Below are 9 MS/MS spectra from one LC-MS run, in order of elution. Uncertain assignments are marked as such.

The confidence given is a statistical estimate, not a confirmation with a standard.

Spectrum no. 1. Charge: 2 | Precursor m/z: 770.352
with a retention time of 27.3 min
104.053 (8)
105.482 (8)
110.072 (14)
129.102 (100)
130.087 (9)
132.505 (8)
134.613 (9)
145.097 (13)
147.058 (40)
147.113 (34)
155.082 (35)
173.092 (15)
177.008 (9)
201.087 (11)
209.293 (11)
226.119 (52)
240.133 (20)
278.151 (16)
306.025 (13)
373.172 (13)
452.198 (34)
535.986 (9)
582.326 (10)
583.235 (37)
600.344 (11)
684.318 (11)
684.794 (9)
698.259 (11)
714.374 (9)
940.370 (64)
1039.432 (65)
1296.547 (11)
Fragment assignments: 147.113 [y1], 278.151 [y2], 452.198 [y3], 583.235 [y4], 698.259 [y5], 940.370 [y7], 1039.432 [y8], 684.318 [y11^2], 173.092 [b2], 373.172 [b4], 600.344 [b6], 714.374 [b7], 129.102 [y1-H2O], 130.087 [y1-NH3], 155.082 [b2-H2O], 226.119 [b3-H2O], 582.326 [b6-H2O], 145.097 [a2], 201.087 [internal-AE], 104.053 [imm. M]
Shortlist:
  ATAEKVNQDMC[Propionamide]MK - 90%

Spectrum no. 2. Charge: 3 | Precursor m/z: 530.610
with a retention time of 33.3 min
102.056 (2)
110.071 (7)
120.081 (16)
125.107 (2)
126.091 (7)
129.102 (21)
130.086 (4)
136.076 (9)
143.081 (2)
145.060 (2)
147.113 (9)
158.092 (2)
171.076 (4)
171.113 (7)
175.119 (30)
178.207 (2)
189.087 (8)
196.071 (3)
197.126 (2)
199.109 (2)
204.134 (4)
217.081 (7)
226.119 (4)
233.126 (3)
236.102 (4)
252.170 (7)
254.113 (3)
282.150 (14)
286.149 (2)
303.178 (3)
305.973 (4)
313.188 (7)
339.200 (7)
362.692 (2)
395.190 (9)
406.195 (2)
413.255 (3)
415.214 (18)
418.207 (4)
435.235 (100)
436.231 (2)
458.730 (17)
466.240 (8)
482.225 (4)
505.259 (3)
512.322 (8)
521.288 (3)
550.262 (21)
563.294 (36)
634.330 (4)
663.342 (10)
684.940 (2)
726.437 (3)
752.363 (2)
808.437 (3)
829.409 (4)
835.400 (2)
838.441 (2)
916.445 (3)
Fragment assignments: none
Shortlist: not identified

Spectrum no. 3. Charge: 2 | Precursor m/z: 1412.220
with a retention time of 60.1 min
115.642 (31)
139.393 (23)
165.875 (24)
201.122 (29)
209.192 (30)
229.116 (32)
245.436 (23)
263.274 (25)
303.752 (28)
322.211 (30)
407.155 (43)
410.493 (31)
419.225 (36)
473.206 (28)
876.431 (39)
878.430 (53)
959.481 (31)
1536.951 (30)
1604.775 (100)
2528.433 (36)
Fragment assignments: 878.430 [y8], 1604.775 [y15], 229.116 [b2], 876.431 [b7], 959.481 [b8-H2O], 201.122 [a2]
Shortlist:
  DIYDQKLTLQPVDNSTISLQMGTNK via the M+1 peak - 60%

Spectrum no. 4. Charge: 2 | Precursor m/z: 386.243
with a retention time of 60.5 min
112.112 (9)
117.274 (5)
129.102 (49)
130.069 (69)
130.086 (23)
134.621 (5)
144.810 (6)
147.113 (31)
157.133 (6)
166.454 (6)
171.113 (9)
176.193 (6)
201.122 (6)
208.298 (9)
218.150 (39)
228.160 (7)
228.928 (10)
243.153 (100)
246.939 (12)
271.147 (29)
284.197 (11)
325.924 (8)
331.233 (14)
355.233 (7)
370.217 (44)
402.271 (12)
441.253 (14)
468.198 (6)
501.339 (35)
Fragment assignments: 147.113 [y1], 218.150 [y2], 331.233 [y3], 402.271 [y4], 501.339 [y5], 271.147 [b2], 370.217 [b3], 441.253 [b4], 129.102 [y1-H2O], 130.086 [y1-NH3], 201.122 [y2-NH3], 112.112 [a1], 243.153 [a2], 171.113 [internal-VA], 284.197 [internal-VAL], 355.233 [internal-VALA]
Shortlist:
  [Delta:H(2)C(2)]-LMVALAK - 90%

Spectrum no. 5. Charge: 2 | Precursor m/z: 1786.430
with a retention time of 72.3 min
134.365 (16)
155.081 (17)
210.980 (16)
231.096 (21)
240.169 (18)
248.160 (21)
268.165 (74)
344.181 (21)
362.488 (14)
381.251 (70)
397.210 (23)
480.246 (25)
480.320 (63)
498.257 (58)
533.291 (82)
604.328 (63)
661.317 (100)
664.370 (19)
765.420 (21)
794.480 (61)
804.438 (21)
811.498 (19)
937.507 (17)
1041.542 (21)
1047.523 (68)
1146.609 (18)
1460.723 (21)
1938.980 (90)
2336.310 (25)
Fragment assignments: 248.160 [y2], 533.291 [y5], 604.328 [y6], 804.438 [y8], 1047.523 [y10], 1146.609 [y11], 1938.980 [y19], 231.096 [b2], 344.181 [b3], 397.210 [b4-H2O], 498.257 [b5-H2O], 661.317 [b6-H2O], 1041.542 [b10-H2O], 155.081 [internal-PG], 268.165 [internal-PGI], 381.251 [internal-PGII]
Shortlist:
  TELATYPGIIVSNIC[Carbamidomethyl]PGPVQSNIVENSLAGEVTK via the M+1 peak - 80%
  TELATYPGIIVSN[Deamidated]IC[Carbamidomethyl]PGPVQSNIVENSLAGEVTK - 10%
The extra dalton could be deamidation or an isotope peak.

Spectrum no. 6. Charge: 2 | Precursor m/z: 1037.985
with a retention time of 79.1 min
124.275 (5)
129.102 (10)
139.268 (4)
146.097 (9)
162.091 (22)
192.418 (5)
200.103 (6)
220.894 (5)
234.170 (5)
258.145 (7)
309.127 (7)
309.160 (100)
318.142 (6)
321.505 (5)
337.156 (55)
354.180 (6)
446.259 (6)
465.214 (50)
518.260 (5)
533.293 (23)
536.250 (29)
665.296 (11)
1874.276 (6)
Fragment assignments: 446.259 [y4], 533.293 [y5], 337.156 [b2], 465.214 [b3], 536.250 [b4], 665.296 [b5], 129.102 [y1-H2O], 258.145 [y2-H2O], 146.097 [a1], 309.160 [a2], 200.103 [internal-QA]
Shortlist:
  [Delta:H(2)C(2)]-FYQAEMEELDFISAVEK - 40%

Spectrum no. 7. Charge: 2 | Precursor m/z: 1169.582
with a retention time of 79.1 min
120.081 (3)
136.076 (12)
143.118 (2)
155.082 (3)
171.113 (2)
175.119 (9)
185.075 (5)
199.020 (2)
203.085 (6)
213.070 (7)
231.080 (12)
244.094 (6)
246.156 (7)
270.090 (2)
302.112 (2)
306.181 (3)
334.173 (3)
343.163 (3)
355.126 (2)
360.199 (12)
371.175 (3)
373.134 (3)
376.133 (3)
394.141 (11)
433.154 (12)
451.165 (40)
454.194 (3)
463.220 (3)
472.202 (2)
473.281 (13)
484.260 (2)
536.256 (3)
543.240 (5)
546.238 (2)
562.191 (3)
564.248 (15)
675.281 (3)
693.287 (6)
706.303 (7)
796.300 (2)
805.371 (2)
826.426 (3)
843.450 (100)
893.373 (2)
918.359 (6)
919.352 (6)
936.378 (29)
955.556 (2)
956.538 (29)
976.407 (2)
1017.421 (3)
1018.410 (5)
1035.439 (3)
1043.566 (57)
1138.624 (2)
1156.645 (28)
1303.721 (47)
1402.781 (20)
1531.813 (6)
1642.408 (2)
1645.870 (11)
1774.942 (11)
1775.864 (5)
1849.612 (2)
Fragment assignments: 175.119 [y1], 246.156 [y2], 360.199 [y3], 473.281 [y4], 843.450 [y7], 956.538 [y8], 1043.566 [y9], 1156.645 [y10], 1303.721 [y11], 1402.781 [y12], 1531.813 [y13], 1645.870 [y14], 1774.942 [y15], 231.080 [b2], 394.141 [b3], 451.165 [b4], 564.248 [b5], 693.287 [b6], 936.378 [b8], 1035.439 [b9], 826.426 [y7-NH3], 1138.624 [y10-H2O], 213.070 [b2-H2O], 376.133 [b3-H2O], 433.154 [b4-H2O], 546.238 [b5-H2O], 675.281 [b6-H2O], 918.359 [b8-H2O], 919.352 [b8-NH3], 1017.421 [b9-H2O], 1018.410 [b9-NH3], 203.085 [a2], 536.256 [a5], 143.118 [internal-GI-CO], 171.113 [internal-GI], 244.094 [internal-EN], 343.163 [internal-NEV], 355.126 [internal-ENE-H2O], 371.175 [internal-LPC[Carbamidomethyl]], 373.134 [internal-ENE], 463.220 [internal-YGIE], 472.202 [internal-ENEV], 484.260 [internal-LPC[Carbamidomethyl]I], 120.081 [imm. F], 136.076 [imm. Y]
Shortlist:
  [Acetyl]-GMYGIENEVFLSLPC[Carbamidomethyl]ILNAR - 55%

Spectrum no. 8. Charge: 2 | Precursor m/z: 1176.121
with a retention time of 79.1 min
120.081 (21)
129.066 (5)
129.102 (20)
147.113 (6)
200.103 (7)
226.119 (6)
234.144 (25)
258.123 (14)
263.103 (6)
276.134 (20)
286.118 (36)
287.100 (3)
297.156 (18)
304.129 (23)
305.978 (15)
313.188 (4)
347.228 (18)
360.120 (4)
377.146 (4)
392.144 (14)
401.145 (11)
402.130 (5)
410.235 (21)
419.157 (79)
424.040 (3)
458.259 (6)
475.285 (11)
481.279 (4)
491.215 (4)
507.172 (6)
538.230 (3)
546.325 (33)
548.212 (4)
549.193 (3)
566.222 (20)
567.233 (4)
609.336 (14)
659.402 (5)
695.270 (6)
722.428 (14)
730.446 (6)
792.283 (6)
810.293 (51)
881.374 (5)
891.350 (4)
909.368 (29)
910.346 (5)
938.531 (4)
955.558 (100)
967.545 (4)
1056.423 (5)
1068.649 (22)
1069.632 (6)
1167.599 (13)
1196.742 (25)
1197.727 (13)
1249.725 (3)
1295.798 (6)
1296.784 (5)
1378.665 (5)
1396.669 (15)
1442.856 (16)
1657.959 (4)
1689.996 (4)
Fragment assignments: 147.113 [y1], 234.144 [y2], 347.228 [y3], 475.285 [y4], 546.325 [y5], 659.402 [y6], 730.446 [y7], 955.558 [y9], 1068.649 [y10], 1196.742 [y11], 1295.798 [y12], 1442.856 [y13], 304.129 [b2], 419.157 [b3], 566.222 [b4], 695.270 [b5], 810.293 [b6], 909.368 [b7], 1056.423 [b8], 1396.669 [b11], 129.102 [y1-H2O], 458.259 [y4-NH3], 938.531 [y9-NH3], 286.118 [b2-H2O], 287.100 [b2-NH3], 401.145 [b3-H2O], 402.130 [b3-NH3], 548.212 [b4-H2O], 549.193 [b4-NH3], 792.283 [b6-H2O], 891.350 [b7-H2O], 1378.665 [b11-H2O], 129.066 [a1], 276.134 [a2], 538.230 [a4], 1167.599 [prec-NH3^2], 200.103 [internal-QA], 226.119 [internal-PQ], 263.103 [internal-FD], 297.156 [internal-PQA], 313.188 [internal-QAI], 392.144 [internal-DFE], 481.279 [internal-PQAIA], 491.215 [internal-FEDV], 507.172 [internal-DFED], 609.336 [internal-PQAIAQ], 120.081 [imm. F]
Shortlist:
  [Acetyl]-NFDFEDVFVKIPQAIAQLSK - 85%

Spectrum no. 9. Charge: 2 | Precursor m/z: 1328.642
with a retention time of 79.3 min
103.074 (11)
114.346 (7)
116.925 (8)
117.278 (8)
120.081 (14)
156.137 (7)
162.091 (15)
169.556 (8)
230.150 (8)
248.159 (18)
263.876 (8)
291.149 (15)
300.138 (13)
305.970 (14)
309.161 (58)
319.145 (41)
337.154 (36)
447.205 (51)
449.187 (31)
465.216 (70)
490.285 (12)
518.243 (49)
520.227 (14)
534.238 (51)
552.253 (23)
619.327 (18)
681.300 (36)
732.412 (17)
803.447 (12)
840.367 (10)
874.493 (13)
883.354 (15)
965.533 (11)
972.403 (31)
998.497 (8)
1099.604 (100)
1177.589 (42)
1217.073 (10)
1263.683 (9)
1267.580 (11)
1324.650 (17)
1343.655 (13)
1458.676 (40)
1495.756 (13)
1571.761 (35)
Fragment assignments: 248.159 [y2], 490.285 [y4], 619.327 [y5], 732.412 [y6], 803.447 [y7], 874.493 [y8], 1099.604 [y10], 1343.655 [y12], 1458.676 [y13], 1571.761 [y14], 337.154 [b2], 465.216 [b3], 552.253 [b4], 972.403 [b8], 230.150 [y2-H2O], 319.145 [b2-H2O], 447.205 [b3-H2O], 534.238 [b4-H2O], 681.300 [b5-H2O], 883.354 [b7-H2O], 162.091 [a1], 309.161 [a2], 120.081 [imm. F]
Shortlist:
  [Acetyl]-FFQSFSDALIDEDPQAALEELTK - 90%

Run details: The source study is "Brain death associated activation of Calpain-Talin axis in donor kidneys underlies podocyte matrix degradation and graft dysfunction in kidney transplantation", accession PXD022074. The sample analysed here came from Homo sapiens. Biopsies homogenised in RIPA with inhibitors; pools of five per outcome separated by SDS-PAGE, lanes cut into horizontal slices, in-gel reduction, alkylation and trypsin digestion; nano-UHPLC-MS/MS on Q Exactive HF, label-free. Recorded for this sample: run type: fraction series; material: kidney cortex biopsy, pooled; fraction: gel slice 16. The peptides come from proteins digested with trypsin. These spectra were measured on Q Exactive HF.